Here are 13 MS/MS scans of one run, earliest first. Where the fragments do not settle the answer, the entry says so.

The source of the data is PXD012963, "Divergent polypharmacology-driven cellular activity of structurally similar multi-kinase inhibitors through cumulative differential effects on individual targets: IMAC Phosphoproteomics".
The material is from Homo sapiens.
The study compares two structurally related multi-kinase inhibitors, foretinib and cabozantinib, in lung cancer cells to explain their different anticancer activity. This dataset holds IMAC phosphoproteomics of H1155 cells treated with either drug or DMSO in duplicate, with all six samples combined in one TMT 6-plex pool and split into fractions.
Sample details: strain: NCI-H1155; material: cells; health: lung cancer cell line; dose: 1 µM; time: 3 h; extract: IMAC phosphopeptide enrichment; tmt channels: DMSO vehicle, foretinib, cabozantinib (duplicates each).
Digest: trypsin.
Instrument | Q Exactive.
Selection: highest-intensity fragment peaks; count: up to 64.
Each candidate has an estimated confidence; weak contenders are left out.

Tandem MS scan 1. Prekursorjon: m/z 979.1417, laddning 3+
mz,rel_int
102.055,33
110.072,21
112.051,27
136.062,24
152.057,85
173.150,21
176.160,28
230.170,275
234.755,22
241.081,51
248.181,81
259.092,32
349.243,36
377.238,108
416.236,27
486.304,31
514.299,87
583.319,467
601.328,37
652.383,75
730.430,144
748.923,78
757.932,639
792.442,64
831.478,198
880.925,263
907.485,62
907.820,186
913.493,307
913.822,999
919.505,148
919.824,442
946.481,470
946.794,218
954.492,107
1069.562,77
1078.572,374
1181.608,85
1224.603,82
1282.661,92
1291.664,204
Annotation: Imm-E (102.055), Imm-H (110.072), intact tag (230.170), a1 (349.243), b1 (377.238), a2 (486.304), b2 (514.299), b3-H3PO4 (583.319), y7^2+ (652.383), y4 (730.430), y9-H2O^2+ (748.923), y9^2+ (757.932), y10-H3PO4^2+ (792.442), y5 (831.478), y15-H3PO4^2+ (1078.572)
Best match: [TMT6plex]-FHS[Phospho]PSTTWS[Phospho]PNK[TMT6plex]DTPQEK[TMT6plex] isolated at M+1
Confidence: 0.45
Lower-ranked matches: [TMT6plex]-FHSPS[Phospho]TTWS[Phospho]PNK[TMT6plex]DTPQEK[TMT6plex] isolated at M+1 (confidence 0.30); [TMT6plex]-FHSPST[Phospho]TWS[Phospho]PNK[TMT6plex]DTPQEK[TMT6plex] isolated at M+1 (confidence 0.10); [TMT6plex]-FHSPSTT[Phospho]WS[Phospho]PNK[TMT6plex]DTPQEK[TMT6plex] isolated at M+1 (confidence 0.05)
The fragments leave the site open.
Protein: Protein SCAF11 (SCAF11, Q99590)

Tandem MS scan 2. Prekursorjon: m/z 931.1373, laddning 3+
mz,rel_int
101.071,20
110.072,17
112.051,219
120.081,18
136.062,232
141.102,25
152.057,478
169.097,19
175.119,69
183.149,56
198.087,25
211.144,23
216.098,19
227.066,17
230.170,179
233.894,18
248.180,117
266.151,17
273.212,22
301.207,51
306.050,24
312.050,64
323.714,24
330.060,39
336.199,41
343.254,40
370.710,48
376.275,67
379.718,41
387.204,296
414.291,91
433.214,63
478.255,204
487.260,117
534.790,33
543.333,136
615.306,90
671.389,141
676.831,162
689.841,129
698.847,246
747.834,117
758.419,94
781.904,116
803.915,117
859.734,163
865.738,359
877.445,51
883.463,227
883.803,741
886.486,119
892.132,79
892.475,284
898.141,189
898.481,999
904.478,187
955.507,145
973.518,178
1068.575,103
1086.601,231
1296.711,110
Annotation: Imm-Q (101.071), y1 (175.119), intact tag (230.170), internal PAP (266.151), a1 (273.212), b1 (301.207), y7^2+ (387.204), b2 (414.291), y4 (433.214), b3 (543.333), b4 (671.389), y14-H3PO4^2+ (698.847), y14^2+ (747.834), b5 (758.419), y16-H3PO4^2+ (803.915), b6 (886.486), parent-H3PO4^3+ (898.141), parent-H3PO4^3+ isotope (898.481), b7-H2O (955.507), b7 (973.518), b8-H2O (1068.575), b8 (1086.601), b10 (1296.711)
Best match: [TMT6plex]-ALEQSQSLPLPAPTSTS[Phospho]PSRGNSR isolated at M+1
Confidence: 0.75
Lower-ranked matches: [TMT6plex]-ALEQSQSLPLPAPTS[Phospho]TSPSRGNSR isolated at M+1 (confidence 0.15); [TMT6plex]-ALEQSQSLPLPAPTST[Phospho]SPSRGNSR isolated at M+1 (confidence 0.05)
The fragments leave the site open.
Protein: Guanine nucleotide exchange factor DBS (MCF2L, O15068)

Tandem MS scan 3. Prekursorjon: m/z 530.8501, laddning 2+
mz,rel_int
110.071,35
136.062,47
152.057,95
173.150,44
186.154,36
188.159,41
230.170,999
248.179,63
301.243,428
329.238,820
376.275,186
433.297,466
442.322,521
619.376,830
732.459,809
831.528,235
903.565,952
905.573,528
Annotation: no assignments
Best match: not identified

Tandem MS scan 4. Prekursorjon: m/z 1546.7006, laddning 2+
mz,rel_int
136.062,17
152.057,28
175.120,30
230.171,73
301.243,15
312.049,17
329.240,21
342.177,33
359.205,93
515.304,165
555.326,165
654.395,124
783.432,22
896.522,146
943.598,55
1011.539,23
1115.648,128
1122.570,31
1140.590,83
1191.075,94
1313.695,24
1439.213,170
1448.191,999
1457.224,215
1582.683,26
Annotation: y1 (175.120), intact tag (230.171), a1 (301.243), b1 (329.240), y3-NH3 (342.177), y3 (359.205), b3 (515.304), y5 (555.326), y6 (654.395), y7 (783.432), y8 (896.522), b5 (943.598), b7 (1115.648), y10 (1140.590)
Best match: [TMT6plex]-VADAK[TMT6plex]GDS[Phospho]ES[Phospho]EEDEDLEVPVPSR isolated at M+1
Confidence: 0.99
Modified residues: a TMT 6/10/11-plex tag on the N-terminus, a TMT 6/10/11-plex tag on K5, phosphorylation on S8 and phosphorylation on S10
Protein: cAMP-dependent protein kinase type II-alpha regulatory subunit (PRKAR2A, P13861)

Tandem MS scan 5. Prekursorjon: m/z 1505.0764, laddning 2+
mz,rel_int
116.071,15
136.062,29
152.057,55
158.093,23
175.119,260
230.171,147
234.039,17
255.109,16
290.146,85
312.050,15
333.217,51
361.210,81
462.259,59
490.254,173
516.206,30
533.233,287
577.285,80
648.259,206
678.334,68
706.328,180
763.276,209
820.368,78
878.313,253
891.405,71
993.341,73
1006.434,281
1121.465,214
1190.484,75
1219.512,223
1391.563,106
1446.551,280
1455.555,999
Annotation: y1-NH3 (158.093), y1 (175.119), intact tag (230.171), y2 (290.146), a1 (333.217), b1 (361.210), a2 (462.259), b2 (490.254), y4-NH3 (516.206), y4 (533.233), b3 (577.285), y5 (648.259), a4 (678.334), b4 (706.328), b6 (820.368), y7 (878.313), b7 (891.405), y8 (993.341), b8 (1006.434), b9 (1121.465), b10-H3PO4 (1190.484), y10 (1219.512), y12 (1391.563)
Best match: [TMT6plex]-MESEGGADDS[Phospho]AEEGDLLDDDDNEDR isolated at M+1
Confidence: 0.99
Modified residues: a TMT 6/10/11-plex tag on the N-terminus and phosphorylation on S10
Protein: Heterogeneous nuclear ribonucleoproteins C1/C2 (HNRNPC, P07910)

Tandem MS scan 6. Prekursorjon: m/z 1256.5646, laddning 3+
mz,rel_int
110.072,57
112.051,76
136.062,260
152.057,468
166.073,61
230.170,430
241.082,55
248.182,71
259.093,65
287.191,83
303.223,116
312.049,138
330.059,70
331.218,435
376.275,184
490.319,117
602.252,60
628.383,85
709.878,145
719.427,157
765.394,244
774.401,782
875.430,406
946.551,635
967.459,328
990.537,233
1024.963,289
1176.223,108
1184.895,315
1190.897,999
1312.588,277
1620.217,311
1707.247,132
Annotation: Imm-H (110.072), intact tag (230.170), a1 (303.223), b1 (331.218), y1 (376.275), y2 (490.319), b4 (628.383), y11^2+ (709.878), y4 (719.427), y12-H2O^2+ (765.394), y12^2+ (774.401), y14^2+ (875.430), y7 (946.551), y16-H3PO4^2+ (967.459), b7 (990.537), y17-H3PO4^2+ (1024.963)
Best match: [TMT6plex]-TPLSFTNPLHS[Phospho]DDS[Phospho]DSDERNSDGAVTQNK[TMT6plex] isolated at M+2
Confidence: 0.60
Lower-ranked matches: [TMT6plex]-TPLSFT[Phospho]NPLHSDDS[Phospho]DSDERNSDGAVTQNK[TMT6plex] isolated at M+2 (confidence 0.10); [TMT6plex]-TPLSFTNPLHS[Phospho]DDSDSDERNS[Phospho]DGAVTQNK[TMT6plex] isolated at M+2 (confidence 0.05)
The fragments leave the site open.

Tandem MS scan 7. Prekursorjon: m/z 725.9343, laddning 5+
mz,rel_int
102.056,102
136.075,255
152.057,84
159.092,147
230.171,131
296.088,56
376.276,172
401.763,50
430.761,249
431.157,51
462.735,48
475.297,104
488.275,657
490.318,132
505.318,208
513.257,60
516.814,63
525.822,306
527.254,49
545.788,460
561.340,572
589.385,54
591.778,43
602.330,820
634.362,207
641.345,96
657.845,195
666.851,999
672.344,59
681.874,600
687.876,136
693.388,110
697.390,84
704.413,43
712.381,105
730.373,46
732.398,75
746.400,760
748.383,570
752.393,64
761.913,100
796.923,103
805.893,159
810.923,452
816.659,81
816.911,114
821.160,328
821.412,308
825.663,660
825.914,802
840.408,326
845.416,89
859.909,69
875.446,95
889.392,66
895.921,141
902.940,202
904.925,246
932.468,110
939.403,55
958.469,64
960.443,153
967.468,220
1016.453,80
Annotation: Imm-E (102.056), Imm-Y (136.075), Imm-W (159.092), intact tag (230.171), y1 (376.276), b3^2+ (401.763), y5^2+ (430.761), b4^2+ (475.297), y6^2+ (488.275), y2 (490.318), b5-H2O^2+ (516.814), b5^2+ (525.822), y7^2+ (545.788), b6^2+ (561.340), y3 (589.385), y8^2+ (602.330), y9-H2O^2+ (657.845), y9^2+ (666.851), y4 (704.413), b9-H3PO4^2+ (746.400), y10^2+ (748.383), y11^2+ (805.893), b10-H3PO4^2+ (810.923), y12-H3PO4^2+ (840.408), b10^2+ (859.909), b11-H3PO4^2+ (875.446), y12^2+ (889.392), y13-H3PO4^2+ (904.925), b13-H3PO4^2+ (1016.453)
Best match: [TMT6plex]-K[TMT6plex]NTFTAWS[Phospho]DEES[Phospho]DYEIDDRDVNK[TMT6plex] isolated at M+1
Confidence: 0.95
Modified residues: a TMT 6/10/11-plex tag on the N-terminus, a TMT 6/10/11-plex tag on K1, phosphorylation on S8, phosphorylation on S12 and a TMT 6/10/11-plex tag on K23
Protein: La-related protein 1 (LARP1, Q6PKG0)

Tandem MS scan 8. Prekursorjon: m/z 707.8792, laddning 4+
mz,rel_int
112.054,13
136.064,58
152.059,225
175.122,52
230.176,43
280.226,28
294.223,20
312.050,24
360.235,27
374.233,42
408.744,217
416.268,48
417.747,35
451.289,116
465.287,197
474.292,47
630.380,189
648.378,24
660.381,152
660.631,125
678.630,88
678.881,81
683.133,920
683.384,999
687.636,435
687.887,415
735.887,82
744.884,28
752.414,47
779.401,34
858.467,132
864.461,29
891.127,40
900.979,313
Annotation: y1 (175.122), b1^2+ (294.223), b2^2+ (374.233), b3-H3PO4^2+ (408.744), y5^2+ (416.268), b4-H3PO4^2+ (465.287), y9^2+ (630.380), y10-H2O^2+ (678.881), parent-H3PO4^4+ (683.133), parent-H3PO4^4+ isotope (683.384), y10^2+ (687.887), b9-H3PO4^2+ (735.887), y11^2+ (752.414), b10-H3PO4^2+ (779.401), y14^2+ (900.979)
Best match: [TMT6plex]-K[TMT6plex]C[Carbamidomethyl]S[Phospho]LPAEEDSVLEK[TMT6plex]LGER isolated at M+1
Confidence: 0.99
Modified residues: a TMT 6/10/11-plex tag on the N-terminus, a TMT 6/10/11-plex tag on K1, carbamidomethylation on C2, phosphorylation on S3 and a TMT 6/10/11-plex tag on K14
Protein: Microtubule-associated protein 4 (MAP4, P27816)

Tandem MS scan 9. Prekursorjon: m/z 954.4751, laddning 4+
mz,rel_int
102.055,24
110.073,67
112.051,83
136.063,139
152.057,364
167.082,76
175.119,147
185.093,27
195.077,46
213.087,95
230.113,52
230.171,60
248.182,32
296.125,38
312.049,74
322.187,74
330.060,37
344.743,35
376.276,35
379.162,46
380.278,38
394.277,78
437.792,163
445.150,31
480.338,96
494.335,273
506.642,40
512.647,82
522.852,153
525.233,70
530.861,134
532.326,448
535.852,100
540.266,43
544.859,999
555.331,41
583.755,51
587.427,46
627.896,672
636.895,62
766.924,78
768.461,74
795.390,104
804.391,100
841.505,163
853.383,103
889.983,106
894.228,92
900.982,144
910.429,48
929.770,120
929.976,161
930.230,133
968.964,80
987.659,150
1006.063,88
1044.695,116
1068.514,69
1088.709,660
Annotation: Imm-E (102.055), Imm-H (110.073), y1 (175.119), internal PD-CO (185.093), internal PD (213.087), internal TQ (230.113), intact tag (230.171), y2 (322.187), b2^2+ (344.743), b3^2+ (394.277), b4^2+ (437.792), b5^2+ (494.335), y4 (532.326), b6-H2O^2+ (535.852), internal PDLVD (540.266), b6^2+ (544.859), y9^2+ (583.755), b1 (587.427), b8-H3PO4^2+ (627.896), b10-H2O^2+ (766.924), y14-H3PO4^2+ (804.391), b12-H3PO4^2+ (841.505), y14^2+ (853.383), b5 (987.659), b6 (1088.709)
Best match: [TMT6plex]-K[TMT6plex]TVSLTPS[Phospho]PTTQVETPDLVDHDNTS[Phospho]PLFR isolated at M+1
Confidence: 0.75
Lower-ranked matches: [TMT6plex]-K[TMT6plex]TVSLTPS[Phospho]PTTQVETPDLVDHDNT[Phospho]SPLFR isolated at M+1 (confidence 0.05)
The fragments leave the site open.

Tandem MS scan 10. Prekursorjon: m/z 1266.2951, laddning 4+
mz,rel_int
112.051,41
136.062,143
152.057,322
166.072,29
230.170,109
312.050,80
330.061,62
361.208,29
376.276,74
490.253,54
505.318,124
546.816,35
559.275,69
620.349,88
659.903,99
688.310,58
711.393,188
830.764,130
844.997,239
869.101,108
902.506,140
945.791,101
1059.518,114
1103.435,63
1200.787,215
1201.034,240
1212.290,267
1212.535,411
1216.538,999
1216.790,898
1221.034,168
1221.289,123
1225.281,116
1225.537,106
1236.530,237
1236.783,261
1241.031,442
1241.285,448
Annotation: intact tag (230.170), y1 (376.276), y2 (505.318), y5^2+ (546.816), y3 (620.349), y7^2+ (659.903), y14^3+ (711.393), y17^3+ (830.764), y10^2+ (844.997), y18^3+ (869.101), y11^2+ (902.506), y20^3+ (945.791), y23^3+ (1059.518)
Best match: [TMT6plex]-M[Oxidation]ES[Phospho]EGGADDS[Phospho]AEEGDLLDDDDNEDRGDDQLELIK[TMT6plex]DDEK[TMT6plex] isolated at M+1
Confidence: 0.85
Modified residues: a TMT 6/10/11-plex tag on the N-terminus, oxidation on M1, phosphorylation on S3, phosphorylation on S10, a TMT 6/10/11-plex tag on K34 and a TMT 6/10/11-plex tag on K38
Protein: Heterogeneous nuclear ribonucleoproteins C1/C2 (HNRNPC, P07910)

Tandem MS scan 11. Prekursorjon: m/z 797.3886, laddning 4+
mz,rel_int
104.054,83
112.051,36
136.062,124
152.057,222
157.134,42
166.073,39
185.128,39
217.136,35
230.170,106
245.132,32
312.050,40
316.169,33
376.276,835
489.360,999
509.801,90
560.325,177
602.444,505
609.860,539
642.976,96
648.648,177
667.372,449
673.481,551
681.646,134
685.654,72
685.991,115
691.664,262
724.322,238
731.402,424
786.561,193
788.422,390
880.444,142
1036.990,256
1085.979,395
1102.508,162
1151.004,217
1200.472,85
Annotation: Imm-M (104.054), internal LA-CO (157.134), internal LA (185.128), internal ML-CO (217.136), intact tag (230.170), internal ML (245.132), internal MLA (316.169), y1 (376.276), y2 (489.360), b5^2+ (509.801), b6^2+ (560.325), y3 (602.444), b7^2+ (609.860), b8^2+ (667.372), y4 (673.481), b9^2+ (731.402), y5 (786.561), b10^2+ (788.422), b12-H3PO4^2+ (880.444), b15-H3PO4^2+ (1085.979)
Best match: [TMT6plex]-SK[TMT6plex]QSETVDQNS[Phospho]DS[Phospho]DEMLAILK[TMT6plex] isolated at M+1
Confidence: 0.99
Modified residues: a TMT 6/10/11-plex tag on the N-terminus, a TMT 6/10/11-plex tag on K2, phosphorylation on S11, phosphorylation on S13 and a TMT 6/10/11-plex tag on K21
Protein: Transcriptional regulator ATRX (ATRX, P46100)

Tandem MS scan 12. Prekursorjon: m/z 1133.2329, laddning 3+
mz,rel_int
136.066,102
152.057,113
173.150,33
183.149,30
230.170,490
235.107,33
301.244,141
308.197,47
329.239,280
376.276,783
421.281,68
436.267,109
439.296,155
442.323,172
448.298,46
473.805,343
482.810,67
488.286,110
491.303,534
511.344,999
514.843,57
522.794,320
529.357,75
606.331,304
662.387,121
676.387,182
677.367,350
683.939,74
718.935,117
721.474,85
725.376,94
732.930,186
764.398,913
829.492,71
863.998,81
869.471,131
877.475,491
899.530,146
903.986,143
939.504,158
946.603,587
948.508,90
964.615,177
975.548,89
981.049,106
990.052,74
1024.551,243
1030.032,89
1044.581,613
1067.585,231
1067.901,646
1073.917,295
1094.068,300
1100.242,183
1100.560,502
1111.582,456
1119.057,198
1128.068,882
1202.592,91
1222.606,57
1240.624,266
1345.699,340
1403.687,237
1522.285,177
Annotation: intact tag (230.170), internal AY (235.107), a1 (301.244), internal PPL (308.197), b1 (329.239), y1 (376.276), internal PPLI (421.281), b6-H3PO4^2+ (439.296), b2 (442.323), b6^2+ (488.286), y2 (491.303), b3-H3PO4 (511.344), b7-H3PO4^2+ (522.794), y3 (606.331), b10-H3PO4^2+ (676.387), y4 (677.367), b5-H3PO4 (721.474), b10^2+ (725.376), b11-H3PO4^2+ (732.930), y5 (764.398), b14-H3PO4^2+ (869.471), y6 (877.475), b16-H3PO4^2+ (948.508), y7 (1024.551), b7-H3PO4 (1044.581), parent-H3PO4^3+ (1100.242), y8 (1111.582), y19-H2O^2+ (1119.057), y19^2+ (1128.068), y9 (1240.624), y23-H3PO4^2+ (1345.699), y10 (1403.687)
Best match: [TMT6plex]-VLS[Phospho]PLRS[Phospho]PPLIGSESAYESFLSADDK[TMT6plex] isolated at M+1
Confidence: 0.99
Modified residues: a TMT 6/10/11-plex tag on the N-terminus, phosphorylation on S3, phosphorylation on S7 and a TMT 6/10/11-plex tag on K26
Protein: Microtubule-associated protein 1B (MAP1B, P46821)

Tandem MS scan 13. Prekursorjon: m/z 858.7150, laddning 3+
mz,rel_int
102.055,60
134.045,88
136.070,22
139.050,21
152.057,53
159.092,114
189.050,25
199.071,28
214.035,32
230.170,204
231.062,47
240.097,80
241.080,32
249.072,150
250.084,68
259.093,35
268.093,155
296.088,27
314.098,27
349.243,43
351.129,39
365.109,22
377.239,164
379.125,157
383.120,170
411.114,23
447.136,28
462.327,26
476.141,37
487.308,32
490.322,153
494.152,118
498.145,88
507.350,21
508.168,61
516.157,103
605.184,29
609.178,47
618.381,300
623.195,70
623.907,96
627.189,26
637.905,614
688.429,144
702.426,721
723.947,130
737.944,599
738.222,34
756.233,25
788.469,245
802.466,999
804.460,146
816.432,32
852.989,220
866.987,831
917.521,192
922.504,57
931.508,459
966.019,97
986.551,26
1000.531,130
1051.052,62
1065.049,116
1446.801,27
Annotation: Imm-E (102.055), y1 (134.045), Imm-W (159.092), intact tag (230.170), y2-H2O (231.062), internal EE-H2O (241.080), y2 (249.072), internal EE (259.093), a1 (349.243), b1 (377.239), y4-H3PO4 (447.136), a2 (462.327), internal K[TMT6plex]E (487.308), b2 (490.322), b3 (618.381), b6^2+ (637.905), b7^2+ (702.426), b8^2+ (737.944), b9^2+ (802.466), b4 (804.460), b10^2+ (866.987), b11-H2O^2+ (922.504), b11^2+ (931.508), b12-H3PO4^2+ (966.019)
Best match: [TMT6plex]-FIQWLK[TMT6plex]EAEEES[Phospho]S[Phospho]EDD isolated at M+1
Confidence: 0.99
Modified residues: a TMT 6/10/11-plex tag on the N-terminus, a TMT 6/10/11-plex tag on K6, phosphorylation on S12 and phosphorylation on S13
Protein: Translation initiation factor eIF2B subunit epsilon (EIF2B5, Q13144)